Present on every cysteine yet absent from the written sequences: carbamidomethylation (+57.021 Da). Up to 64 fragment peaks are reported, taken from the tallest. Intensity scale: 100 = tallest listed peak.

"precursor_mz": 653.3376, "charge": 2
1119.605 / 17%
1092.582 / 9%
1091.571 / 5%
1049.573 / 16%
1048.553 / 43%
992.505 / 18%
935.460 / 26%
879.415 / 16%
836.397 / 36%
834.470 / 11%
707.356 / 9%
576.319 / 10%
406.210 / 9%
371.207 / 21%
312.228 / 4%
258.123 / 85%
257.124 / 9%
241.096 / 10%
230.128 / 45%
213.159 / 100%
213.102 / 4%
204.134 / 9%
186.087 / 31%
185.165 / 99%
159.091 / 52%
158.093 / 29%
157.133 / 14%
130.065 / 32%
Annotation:
* 406.210 = y3 +MQK
* 576.319 = y5 +GL
* 707.356 = y6 +M
* 836.397 = y7 +E
* 935.460 = y8 +V
* 1048.553 = y9 +L
* 1119.605 = y10 +A
* 258.123 = b2 +WA
* 371.207 = b3 +L
* 230.128 = a2
* 159.091 = Imm-W
Peptide: WALVEMGLMQK
Match probability: 0.99
Matched intensity: 46%
Bonds covered: 7 of 10
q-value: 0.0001
Order not fixed by the main ion series: G7-L8, M9-K11
Probably mixed in: VLVIDDFLANGK [z=2] - y2 204.134, b2 213.159, b3 312.228, y8 879.415, y9 992.505, y10 1091.571

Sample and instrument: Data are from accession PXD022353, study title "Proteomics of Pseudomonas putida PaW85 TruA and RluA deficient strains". The sample was sourced from Pseudomonas putida KT2440. Sample details: strain: PaW85 (KT2440 isogenic); material: whole cells; genotype: truA deletion; medium: M9 glucose + casamino acids; time: mid-log phase. For digestion, trypsin was used. Note that the instrument was LTQ Orbitrap XL.